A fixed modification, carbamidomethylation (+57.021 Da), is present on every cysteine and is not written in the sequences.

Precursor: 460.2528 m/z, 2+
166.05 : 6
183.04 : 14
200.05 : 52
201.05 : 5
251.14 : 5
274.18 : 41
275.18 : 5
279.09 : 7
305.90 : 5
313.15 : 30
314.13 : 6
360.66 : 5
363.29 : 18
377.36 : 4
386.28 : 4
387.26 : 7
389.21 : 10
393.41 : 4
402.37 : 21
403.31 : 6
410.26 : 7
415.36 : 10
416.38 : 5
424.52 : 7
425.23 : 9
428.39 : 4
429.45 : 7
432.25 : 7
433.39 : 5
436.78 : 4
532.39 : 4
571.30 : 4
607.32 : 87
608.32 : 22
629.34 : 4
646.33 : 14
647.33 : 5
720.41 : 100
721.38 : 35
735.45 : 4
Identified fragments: 720.41 [y6], 607.32 [y5], 200.05 [b2], 274.18 [y2], 721.38 [y6 isotope], 313.15 [b3], 608.32 [y5 isotope], 646.33 [b6], 183.04 [b2-NH3], 389.21 [y3], 425.23 [y7++], 432.25 [a4], 360.66 [y6++], 647.33 [b6 isotope], 629.34 [b6-NH3]
Interpretation: AQIFADVR - near certain
PTMs: none | Chemical formula: C41H66N12O12 | Error: -1.4 ppm | Matched intensity: 73% | Backbone bonds with an ion: 5 of 7 | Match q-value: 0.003 | Precursor neutral mass: 918.491 Da

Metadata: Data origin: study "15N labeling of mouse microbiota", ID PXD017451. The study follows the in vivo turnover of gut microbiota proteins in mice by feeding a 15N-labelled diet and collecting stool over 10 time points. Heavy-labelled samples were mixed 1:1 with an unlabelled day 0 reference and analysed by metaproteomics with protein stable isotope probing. Experimental condition: organism: Mus musculus gut microbiota; material: stool; treatment: 15N-labelled diet; mixture: labelled sample plus unlabelled day 0 reference. Proteins were subjected to digestion with trypsin. The peptide ions were fragmented by CID; the mass spectrometer was LTQ Orbitrap Elite. Fragments were measured at unit resolution, so match them within 0.5 m/z.